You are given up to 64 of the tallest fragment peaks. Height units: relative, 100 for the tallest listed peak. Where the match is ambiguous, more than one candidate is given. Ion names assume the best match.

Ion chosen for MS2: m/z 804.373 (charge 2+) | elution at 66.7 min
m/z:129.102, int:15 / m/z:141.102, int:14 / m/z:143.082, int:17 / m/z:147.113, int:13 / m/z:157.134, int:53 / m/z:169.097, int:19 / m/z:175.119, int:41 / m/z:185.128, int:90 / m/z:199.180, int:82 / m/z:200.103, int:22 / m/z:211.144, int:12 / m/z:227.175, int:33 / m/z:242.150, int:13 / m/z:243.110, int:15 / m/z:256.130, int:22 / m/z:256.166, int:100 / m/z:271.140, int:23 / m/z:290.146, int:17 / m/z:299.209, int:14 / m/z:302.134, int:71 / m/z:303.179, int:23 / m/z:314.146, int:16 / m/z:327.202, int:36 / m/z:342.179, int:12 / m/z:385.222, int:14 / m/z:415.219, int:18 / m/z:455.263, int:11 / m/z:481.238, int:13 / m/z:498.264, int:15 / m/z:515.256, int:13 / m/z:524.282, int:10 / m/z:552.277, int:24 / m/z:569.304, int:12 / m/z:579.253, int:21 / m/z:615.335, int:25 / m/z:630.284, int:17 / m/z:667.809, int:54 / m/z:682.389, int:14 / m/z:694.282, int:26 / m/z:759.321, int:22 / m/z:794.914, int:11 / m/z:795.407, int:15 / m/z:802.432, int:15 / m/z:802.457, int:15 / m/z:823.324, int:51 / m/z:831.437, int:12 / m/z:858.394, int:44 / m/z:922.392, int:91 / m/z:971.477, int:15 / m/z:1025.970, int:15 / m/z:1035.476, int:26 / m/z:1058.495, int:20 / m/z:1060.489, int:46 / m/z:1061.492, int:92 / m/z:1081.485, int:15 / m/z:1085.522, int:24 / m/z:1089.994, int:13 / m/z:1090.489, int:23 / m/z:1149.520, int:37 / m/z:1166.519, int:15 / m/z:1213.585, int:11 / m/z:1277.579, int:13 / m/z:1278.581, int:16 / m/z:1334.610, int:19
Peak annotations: {"147.113": "y1 +K", "615.335": "y5", "1166.519": "y10", "1334.610": "y12 +PA", "667.809": "y12^2", "759.321": "b8", "129.102": "y1-H2O", "256.130": "b3-H2O"}
Best hit: SSVPASDDAYPEIEK
Reliability: 0.90
Monoisotopic mass: 1606.7362 Da | Cleavages seen: 5 of 14 | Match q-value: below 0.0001

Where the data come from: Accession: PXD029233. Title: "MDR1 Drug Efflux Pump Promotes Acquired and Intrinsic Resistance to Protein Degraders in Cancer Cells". This sample is of Homo sapiens origin. Sample conditions: strain: SUM159; material: cancer cells; resistance: MZ1-resistant; extract: total proteome. The proteins were cleaved with trypsin. Ions fragmented via HCD.